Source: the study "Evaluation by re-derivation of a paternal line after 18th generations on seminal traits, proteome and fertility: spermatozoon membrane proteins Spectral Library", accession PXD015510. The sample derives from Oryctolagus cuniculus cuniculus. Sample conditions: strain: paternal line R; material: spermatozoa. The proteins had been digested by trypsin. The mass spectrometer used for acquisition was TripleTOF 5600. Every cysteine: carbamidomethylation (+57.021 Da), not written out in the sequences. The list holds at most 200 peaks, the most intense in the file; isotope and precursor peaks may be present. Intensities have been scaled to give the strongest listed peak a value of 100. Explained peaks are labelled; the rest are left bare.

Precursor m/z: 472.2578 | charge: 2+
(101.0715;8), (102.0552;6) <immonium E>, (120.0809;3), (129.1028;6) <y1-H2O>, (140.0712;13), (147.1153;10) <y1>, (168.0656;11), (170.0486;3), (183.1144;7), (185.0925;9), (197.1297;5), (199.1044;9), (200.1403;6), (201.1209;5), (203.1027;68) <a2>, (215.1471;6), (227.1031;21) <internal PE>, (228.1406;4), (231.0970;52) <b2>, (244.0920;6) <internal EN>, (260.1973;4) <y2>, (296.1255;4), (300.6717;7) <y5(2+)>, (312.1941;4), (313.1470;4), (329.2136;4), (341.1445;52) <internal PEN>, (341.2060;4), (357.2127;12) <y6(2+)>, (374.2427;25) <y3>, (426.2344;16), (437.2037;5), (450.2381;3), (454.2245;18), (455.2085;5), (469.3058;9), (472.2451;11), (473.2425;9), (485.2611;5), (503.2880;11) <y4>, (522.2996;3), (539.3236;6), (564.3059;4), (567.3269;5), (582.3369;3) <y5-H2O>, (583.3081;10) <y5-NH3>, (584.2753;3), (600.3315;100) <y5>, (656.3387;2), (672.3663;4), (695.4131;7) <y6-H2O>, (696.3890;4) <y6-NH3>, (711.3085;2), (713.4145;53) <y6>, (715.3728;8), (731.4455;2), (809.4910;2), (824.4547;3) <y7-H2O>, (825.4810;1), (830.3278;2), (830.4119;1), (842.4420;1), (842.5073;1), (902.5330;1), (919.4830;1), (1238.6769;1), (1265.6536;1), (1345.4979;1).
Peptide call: TELPENLK (confidence 99%)
Monoisotopic mass: 942.5022 Da | Explained intensity: 65% | Neutral mass: 942.501 Da | Residues the ladder does not order: T1-E2